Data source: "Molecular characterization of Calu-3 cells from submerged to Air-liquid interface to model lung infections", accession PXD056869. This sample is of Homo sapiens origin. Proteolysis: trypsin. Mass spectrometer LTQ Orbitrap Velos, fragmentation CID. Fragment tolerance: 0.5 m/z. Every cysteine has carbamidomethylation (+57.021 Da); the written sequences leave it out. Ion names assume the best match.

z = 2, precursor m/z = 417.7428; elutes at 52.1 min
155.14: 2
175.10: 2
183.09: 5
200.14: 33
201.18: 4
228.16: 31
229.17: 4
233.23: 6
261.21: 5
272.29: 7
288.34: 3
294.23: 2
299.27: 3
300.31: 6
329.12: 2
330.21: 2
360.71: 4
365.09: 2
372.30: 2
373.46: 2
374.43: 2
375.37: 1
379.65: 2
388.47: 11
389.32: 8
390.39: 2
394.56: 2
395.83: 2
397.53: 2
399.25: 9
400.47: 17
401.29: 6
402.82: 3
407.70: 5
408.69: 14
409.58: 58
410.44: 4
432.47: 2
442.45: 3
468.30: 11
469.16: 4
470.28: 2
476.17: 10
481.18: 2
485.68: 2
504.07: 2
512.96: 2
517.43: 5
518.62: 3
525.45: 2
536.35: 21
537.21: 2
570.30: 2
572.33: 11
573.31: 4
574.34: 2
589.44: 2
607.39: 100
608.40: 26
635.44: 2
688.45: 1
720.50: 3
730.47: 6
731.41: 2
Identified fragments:
* 294.23 = y2 +FK
* 536.35 = y4 +EL
* 607.39 = y5 +A
* 720.50 = y6 +L
* 228.16 = b2 +NL
* 299.27 = b3 +A
* 688.45 = b6 +ELF
* 200.14 = a2
* 408.69 = p-H2O^2
* 409.58 = p-NH3^2
* 537.21 = y4 13C
* 608.40 = y5 13C
Best match: NLAELFK
Conf.: almost certain, 98%
Mods: none
Formula: C39H63N9O11
Matched intensity: 58%
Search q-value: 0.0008
Taxon: Homo sapiens
Precursor neutral mass: 833.471 Da
Order taken from the database: E4-L5